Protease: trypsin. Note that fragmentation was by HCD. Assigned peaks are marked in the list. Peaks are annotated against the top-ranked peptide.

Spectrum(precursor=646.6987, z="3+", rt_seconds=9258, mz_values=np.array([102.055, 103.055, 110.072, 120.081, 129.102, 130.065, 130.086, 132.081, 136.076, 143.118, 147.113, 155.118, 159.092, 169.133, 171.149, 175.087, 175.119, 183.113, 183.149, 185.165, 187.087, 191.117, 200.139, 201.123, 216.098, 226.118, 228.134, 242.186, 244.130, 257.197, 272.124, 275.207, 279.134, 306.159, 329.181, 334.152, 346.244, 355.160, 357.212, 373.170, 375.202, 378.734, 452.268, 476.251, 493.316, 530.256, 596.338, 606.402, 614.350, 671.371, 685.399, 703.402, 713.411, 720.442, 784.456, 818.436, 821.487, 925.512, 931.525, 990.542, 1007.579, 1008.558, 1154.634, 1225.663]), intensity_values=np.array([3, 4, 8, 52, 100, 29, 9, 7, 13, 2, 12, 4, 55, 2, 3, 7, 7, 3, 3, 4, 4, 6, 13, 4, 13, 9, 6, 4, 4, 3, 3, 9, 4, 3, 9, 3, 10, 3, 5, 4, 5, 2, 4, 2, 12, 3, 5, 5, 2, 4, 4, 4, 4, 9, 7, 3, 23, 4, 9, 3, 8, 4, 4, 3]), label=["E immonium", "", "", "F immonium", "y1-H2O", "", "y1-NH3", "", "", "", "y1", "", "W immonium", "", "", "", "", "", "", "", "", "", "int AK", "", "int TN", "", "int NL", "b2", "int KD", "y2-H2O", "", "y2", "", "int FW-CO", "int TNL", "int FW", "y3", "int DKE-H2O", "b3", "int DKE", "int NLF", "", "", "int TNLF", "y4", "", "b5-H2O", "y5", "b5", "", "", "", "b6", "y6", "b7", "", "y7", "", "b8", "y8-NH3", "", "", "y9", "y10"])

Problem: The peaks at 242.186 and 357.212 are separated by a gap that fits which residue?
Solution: Difference 115.026, in line with aspartate (D) (residue mass 115.027).

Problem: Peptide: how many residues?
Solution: Number of residues: 16.

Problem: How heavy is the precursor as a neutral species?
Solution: In daltons, 1937.074, from (m/z − 1.00728) × 3.

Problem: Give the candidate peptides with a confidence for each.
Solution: LKDKEVAFWTNLFAKK (99%)

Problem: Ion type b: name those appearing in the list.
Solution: b2, b3, b5, b6, b7 and b8.

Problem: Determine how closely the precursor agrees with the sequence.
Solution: The theoretical value, m/z 646.6998, yields a relative error of -1.6 ppm.

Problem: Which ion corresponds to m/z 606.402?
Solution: The ion at m/z 606.402 is y5, corresponding to the last 5 residues (LFAKK), charge 1+.